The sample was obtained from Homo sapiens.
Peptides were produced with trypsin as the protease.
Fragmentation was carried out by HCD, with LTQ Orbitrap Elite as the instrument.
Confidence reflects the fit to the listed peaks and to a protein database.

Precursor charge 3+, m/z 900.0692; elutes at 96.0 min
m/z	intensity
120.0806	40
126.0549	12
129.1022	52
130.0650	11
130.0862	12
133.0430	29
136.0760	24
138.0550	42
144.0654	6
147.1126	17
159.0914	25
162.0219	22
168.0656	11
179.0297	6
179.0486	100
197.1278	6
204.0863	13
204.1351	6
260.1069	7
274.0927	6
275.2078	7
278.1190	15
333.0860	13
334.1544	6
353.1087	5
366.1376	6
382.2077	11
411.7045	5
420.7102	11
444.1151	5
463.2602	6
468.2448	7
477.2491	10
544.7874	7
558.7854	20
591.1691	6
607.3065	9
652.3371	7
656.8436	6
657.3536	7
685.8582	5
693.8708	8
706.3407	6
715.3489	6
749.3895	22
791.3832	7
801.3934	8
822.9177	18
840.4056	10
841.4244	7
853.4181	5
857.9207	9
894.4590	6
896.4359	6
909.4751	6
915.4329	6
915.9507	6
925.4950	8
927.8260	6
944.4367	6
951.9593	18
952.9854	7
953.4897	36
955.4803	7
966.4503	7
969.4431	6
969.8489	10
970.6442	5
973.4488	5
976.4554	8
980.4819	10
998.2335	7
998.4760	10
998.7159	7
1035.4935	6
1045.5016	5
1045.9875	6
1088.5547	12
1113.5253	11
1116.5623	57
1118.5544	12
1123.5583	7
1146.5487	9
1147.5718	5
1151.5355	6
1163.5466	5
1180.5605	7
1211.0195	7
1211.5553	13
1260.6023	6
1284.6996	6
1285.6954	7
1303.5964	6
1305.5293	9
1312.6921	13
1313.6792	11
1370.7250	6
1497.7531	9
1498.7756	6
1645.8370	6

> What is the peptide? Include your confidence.
- VC[Carbamidomethyl]VHRSTIYPVGQFWEEGC[Carbamidomethyl]DVC[Carbamidomethyl] (0.99)

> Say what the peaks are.
120.0806 = F immonium; 133.0430 = C(cam) immonium; 136.0760 = Y immonium; 159.0914 = W immonium; 179.0486 = y1+; 197.1278 = internal PV; 260.1069 = b2+; 278.1190 = y2+; 333.0860 = internal GC[Carbamidomethyl]D; 334.1544 = internal FW; 382.2077 = internal PVGQ; 411.7045 = b7-H2O++; 420.7102 = b7++; 468.2448 = b8-H2O++; 477.2491 = b8++; 558.7854 = b9++; 607.3065 = b10++; 652.3371 = b5+; 656.8436 = b11++; 749.3895 = b13++; 822.9177 = b14++; 840.4056 = b7+; 915.9507 = b15++; 953.4897 = b8+; 980.4819 = b16++; 1116.5623 = b9+; 1211.0195 = b20++; 1211.5553 = y20-NH3++; 1312.6921 = b11+; 1497.7531 = b13+

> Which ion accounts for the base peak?
The m/z 179.0486 peak is y1+, meaning the last residue (C), charge 1+.

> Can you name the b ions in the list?
b2, b5, b7, b8, b9, b10, b11, b13, b14, b15, b16 and b20.

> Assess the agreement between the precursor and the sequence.
Calc. m/z 900.0664, error +3.1 ppm.

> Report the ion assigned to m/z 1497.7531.
The ion observed at m/z 1497.7531 is b13+. It represents the first 13 residues (VCVHRSTIYPVGQ), charge 1+.